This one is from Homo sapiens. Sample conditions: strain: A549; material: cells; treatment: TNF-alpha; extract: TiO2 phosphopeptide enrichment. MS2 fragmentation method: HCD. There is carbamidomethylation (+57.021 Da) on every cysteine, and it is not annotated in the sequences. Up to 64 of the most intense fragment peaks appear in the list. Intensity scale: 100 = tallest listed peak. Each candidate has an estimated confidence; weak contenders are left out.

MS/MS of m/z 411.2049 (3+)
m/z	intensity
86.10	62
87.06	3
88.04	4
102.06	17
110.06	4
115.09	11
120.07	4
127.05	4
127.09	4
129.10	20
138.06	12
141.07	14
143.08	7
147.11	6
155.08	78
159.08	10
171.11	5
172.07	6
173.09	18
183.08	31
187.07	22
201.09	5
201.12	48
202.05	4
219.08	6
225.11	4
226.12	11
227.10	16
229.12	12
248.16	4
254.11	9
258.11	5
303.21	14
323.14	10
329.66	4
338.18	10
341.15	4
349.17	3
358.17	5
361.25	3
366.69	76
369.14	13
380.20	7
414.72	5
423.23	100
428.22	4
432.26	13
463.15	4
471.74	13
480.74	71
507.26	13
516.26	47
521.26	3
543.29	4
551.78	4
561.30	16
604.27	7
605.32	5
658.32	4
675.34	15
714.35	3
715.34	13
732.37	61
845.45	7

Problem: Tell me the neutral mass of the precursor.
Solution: (m/z − 1.00728) × 3 = 1230.593 Da.

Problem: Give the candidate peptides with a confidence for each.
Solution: EAADLGNEERK - confident, 99%

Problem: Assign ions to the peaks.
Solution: y1 +K at 147.11 | y2 +R at 303.21 | y3 +E at 432.26 | y4 +E at 561.30 | y5 +N at 675.34 | y5^2+ at 338.18 | y6 +G at 732.37 | y6^2+ at 366.69 | y7 +L at 845.45 | y7^2+ at 423.23 | y8^2+ +D at 480.74 | y9^2+ +A at 516.26 | y10^2+ +A at 551.78 | b2 +EA at 201.09 | y1-18 at 129.10 | y4-18 at 543.29 | y5-17 at 658.32 | y5-17^2+ at 329.66 | y6-18 at 714.35 | y6-17 at 715.34 | y6-17^2+ at 358.17 | y7-17^2+ at 414.72 | y8-18^2+ at 471.74 | y9-18^2+ at 507.26 | b2-18 at 183.08 | b3-18 at 254.11 | b4-18 at 369.14 | a1 at 102.06 | a2 at 173.09 | int AA-28 at 115.09 | int AA at 143.08 | int AD-28 at 159.08 | int LG at 171.11 | int GN at 172.07 | int AD at 187.07 | int DL-28 at 201.12 | int DL at 229.12 | int AAD at 258.11 | L/I immonium at 86.10 | N immonium at 87.06 | D immonium at 88.04

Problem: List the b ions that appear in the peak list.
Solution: b2.

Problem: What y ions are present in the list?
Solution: y1, y2, y3, y4, y5, y6, y7, y8, y9 and y10.

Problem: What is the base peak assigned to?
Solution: m/z 423.23 is labelled y7^2+, which refers to the last 7 residues (LGNEERK), charge 2+.